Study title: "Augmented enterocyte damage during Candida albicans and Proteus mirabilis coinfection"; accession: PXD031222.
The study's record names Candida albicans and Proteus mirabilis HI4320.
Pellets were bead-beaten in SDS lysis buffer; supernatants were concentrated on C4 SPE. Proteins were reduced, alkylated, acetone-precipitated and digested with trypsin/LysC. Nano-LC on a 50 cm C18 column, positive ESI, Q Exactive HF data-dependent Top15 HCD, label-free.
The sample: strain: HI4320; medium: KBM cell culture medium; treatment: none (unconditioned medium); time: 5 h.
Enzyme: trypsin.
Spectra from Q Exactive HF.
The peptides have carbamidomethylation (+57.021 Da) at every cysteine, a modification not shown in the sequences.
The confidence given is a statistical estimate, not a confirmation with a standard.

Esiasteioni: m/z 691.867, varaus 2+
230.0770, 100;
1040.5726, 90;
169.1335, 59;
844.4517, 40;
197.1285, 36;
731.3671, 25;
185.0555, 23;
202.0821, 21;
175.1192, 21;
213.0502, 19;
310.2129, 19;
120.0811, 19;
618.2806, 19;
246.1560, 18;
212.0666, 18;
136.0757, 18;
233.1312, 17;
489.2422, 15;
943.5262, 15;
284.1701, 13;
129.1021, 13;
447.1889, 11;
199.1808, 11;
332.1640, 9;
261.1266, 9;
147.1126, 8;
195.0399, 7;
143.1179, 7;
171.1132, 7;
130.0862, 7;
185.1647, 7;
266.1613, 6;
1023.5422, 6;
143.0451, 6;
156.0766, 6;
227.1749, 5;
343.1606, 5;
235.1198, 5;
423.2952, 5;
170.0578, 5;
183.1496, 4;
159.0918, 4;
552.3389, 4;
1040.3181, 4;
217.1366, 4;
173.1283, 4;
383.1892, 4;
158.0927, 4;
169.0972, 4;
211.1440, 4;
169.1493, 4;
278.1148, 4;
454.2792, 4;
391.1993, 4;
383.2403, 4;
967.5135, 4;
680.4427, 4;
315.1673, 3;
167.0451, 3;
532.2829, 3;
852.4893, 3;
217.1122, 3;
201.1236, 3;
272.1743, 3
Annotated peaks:
- y1 +R, 175.1192
- y2 +A, 246.1560
- y4 +NE, 489.2422
- y5 +E, 618.2806
- y6 +L, 731.3671
- y7 +L, 844.4517
- y8 +V, 943.5262
- y9 +P, 1040.5726
- b2 +DN, 230.0770
- b3 +I, 343.1606
- y1-NH3, 158.0927
- y9-NH3, 1023.5422
- b2-H2O, 212.0666
- b2-NH3, 213.0502
- a2, 202.0821
- a3, 315.1673
- PV-CO internal, 169.1335
- IP-CO internal, 183.1496
- PV internal, 197.1285
- LL-CO internal, 199.1808
- IP internal, 211.1440
- LL internal, 227.1749
- IPV internal, 310.2129
- IPVL internal, 423.2952
- PVLLE internal, 552.3389
Peptide call: DNIPVLLENEAR (confident, 99%)
PTMs: none | Chemical formula: C59H99N17O21 | Share of listed intensity explained: 68% | Backbone bonds with an ion: 9 of 11